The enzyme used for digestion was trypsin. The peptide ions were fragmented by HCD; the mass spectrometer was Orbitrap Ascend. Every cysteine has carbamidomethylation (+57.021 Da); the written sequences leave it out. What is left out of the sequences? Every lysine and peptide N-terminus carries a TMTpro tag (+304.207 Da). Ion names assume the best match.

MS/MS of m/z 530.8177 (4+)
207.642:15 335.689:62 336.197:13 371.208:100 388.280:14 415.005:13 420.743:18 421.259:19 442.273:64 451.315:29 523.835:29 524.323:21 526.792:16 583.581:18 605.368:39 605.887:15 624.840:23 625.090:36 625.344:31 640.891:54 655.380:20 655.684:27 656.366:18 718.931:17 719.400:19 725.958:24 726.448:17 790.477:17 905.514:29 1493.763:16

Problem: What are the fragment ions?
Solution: 451.32 = y1, 523.84 = y3^2, 605.37 = y4^2, 640.89 = y5^2, 725.96 = y7^2, 790.48 = y8^2, 442.27 = b1, 335.69 = b3^2, 371.21 = b4^2, 420.74 = b5^2

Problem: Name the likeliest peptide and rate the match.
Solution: HVEAVAYYKK
Conf.: 99%

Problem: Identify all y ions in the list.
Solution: y1, y3, y4, y5, y7 and y8.

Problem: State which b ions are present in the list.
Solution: b1, b3, b4 and b5.

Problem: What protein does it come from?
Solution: Small glutamine-rich tetratricopeptide repeat-containing protein alpha (SGTA, O43765, Homo sapiens), residues 175 to 184.

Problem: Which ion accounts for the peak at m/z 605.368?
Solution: The identity of the m/z 605.368 peak is y4^2: the last 4 residues (YYKK), charge 2+.